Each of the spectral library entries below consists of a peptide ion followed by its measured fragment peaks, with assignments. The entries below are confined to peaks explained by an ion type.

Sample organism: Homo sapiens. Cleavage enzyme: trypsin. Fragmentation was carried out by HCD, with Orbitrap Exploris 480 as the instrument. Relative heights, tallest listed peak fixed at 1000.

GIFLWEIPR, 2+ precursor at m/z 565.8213
<peaks>
- 120.08 (1000) <imm(F)>;
- 143.12 (471) <a2>;
- 158.09 (18) <y1-NH3>;
- 159.09 (118) <imm(W)>;
- 171.11 (179) <b2>;
- 175.12 (153) <y1>;
- 233.16 (258) <int IF-CO>;
- 255.15 (166) <y2-NH3>;
- 261.16 (53) <int IF>;
- 272.17 (235) <y2>;
- 300.17 (50) <b3-H2O>;
- 316.13 (59) <int WE>;
- 318.18 (271) <b3>;
- 342.18 (55) <y5-NH3^2+>;
- 350.69 (21) <y5^2+>;
- 368.23 (27) <y3-NH3>;
- 385.26 (179) <y3>;
- 431.26 (17) <b4>;
- 514.30 (323) <y4>;
- 700.38 (861) <y5>;
- 813.46 (331) <y6>;
- 960.53 (280) <y7>
</peaks>
Estimated probability: 0.99

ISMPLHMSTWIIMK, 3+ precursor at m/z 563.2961
<peaks>
- 129.10 (1000) <y1-H2O>;
- 130.09 (274) <y1-NH3>;
- 147.11 (842) <y1>;
- 159.09 (267) <imm(W)>;
- 173.13 (575) <a2>;
- 183.11 (108) <b2-H2O>;
- 201.12 (563) <b2>;
- 278.15 (705) <y2>;
- 316.13 (134) <int SMP>;
- 348.20 (232) <int PLH>;
- 391.24 (416) <y3>;
- 479.24 (115) <int MPLH>;
- 573.79 (818) <y9^2+>;
- 678.87 (753) <y11^2+>;
- 878.48 (397) <y7>;
- 1146.58 (298) <y9>
</peaks>
Estimated probability: 0.99

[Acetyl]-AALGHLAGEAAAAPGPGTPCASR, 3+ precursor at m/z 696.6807
<peaks>
- 127.09 (62) <int PG-CO>;
- 143.08 (49) <int AA>;
- 155.08 (158) <int PG>;
- 159.08 (76) <int GT>;
- 175.12 (124) <y1>;
- 185.09 (46) <b2>;
- 187.07 (52) <int GE>;
- 308.65 (48) <y6-H2O^2+>;
- 385.68 (81) <y8-H2O^2+>;
- 394.69 (235) <y8^2+>;
- 423.20 (49) <y9^2+>;
- 431.72 (121) <b9^2+>;
- 462.72 (61) <y10-H2O^2+>;
- 467.24 (200) <b10^2+>;
- 471.73 (344) <y10^2+>;
- 492.25 (165) <b5>;
- 533.25 (286) <y5>;
- 605.34 (159) <b6>;
- 634.30 (55) <y6>;
- 676.38 (166) <b7>;
- 691.33 (106) <y7>;
- 733.40 (55) <b8>;
- 788.37 (270) <y8>;
- 845.39 (295) <y9>;
- 862.44 (441) <b9>;
- 933.48 (501) <b10>;
- 942.45 (1000) <y10>;
- 1004.51 (355) <b11>;
- 1013.48 (76) <y11>;
- 1075.55 (223) <b12>;
- 1146.59 (129) <b13>
</peaks>
Estimated probability: 0.99

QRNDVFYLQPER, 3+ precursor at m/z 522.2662
<peaks>
- 120.08 (1000) <imm(F)>;
- 136.08 (941) <imm(Y)>;
- 175.12 (436) <y1>;
- 242.15 (88) <int LQ>;
- 257.62 (109) <b4^2+>;
- 384.19 (147) <y3-NH3>;
- 401.21 (642) <y3>;
- 497.21 (63) <b4-NH3>;
- 511.26 (112) <y4-H2O>;
- 512.25 (175) <y4-NH3>;
- 514.24 (578) <b4>;
- 529.27 (302) <y4>;
- 613.30 (458) <b5>;
- 642.35 (400) <y5>;
- 732.38 (158) <a6>;
- 760.37 (474) <b6>;
- 805.42 (322) <y6>;
- 895.44 (167) <a7>;
- 923.44 (255) <b7>;
- 952.49 (130) <y7>
</peaks>
Estimated probability: 0.99